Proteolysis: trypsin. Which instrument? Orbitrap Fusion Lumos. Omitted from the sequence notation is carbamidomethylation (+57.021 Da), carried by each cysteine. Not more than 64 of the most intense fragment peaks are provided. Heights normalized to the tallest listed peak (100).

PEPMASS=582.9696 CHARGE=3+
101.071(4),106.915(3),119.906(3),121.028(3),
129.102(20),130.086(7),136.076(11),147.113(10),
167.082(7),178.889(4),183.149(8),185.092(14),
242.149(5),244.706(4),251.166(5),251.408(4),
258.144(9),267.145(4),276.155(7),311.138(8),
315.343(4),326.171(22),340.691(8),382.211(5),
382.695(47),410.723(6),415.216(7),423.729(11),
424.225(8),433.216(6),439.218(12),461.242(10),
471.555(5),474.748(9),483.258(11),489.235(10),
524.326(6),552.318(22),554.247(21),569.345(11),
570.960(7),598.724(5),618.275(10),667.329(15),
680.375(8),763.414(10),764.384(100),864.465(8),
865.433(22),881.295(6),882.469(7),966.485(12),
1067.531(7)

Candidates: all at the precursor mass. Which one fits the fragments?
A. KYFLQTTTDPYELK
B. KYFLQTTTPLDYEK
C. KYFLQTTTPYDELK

B - KYFLQTTTPLDYEK. Matched b and y ion counts: 11 for A, 15 for B and 12 for C.

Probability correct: 99%
Ions assigned:
  147.113 y1
  276.155 y2
  439.218 y3
  554.247 y4
  667.329 y5
  764.384 y6
  382.695 y6++
  865.433 y7
  433.216 y7++
  966.485 y8
  1067.531 y9
  552.318 b4
  680.375 b5
  340.691 b5++
  882.469 b7
  129.102 y1-H2O
  130.086 y1-NH3
  258.144 y2-H2O
  763.414 b6-H2O
  382.211 b6-H2O++
  864.465 b7-H2O
  483.258 b8-H2O++
  524.326 a4
  242.149 internal LQ
  311.138 internal YF
  326.171 internal PLD
  424.225 internal YFL
  489.235 internal PLDY
  618.275 internal PLDYE
  101.071 Imm-Q
  136.076 Imm-Y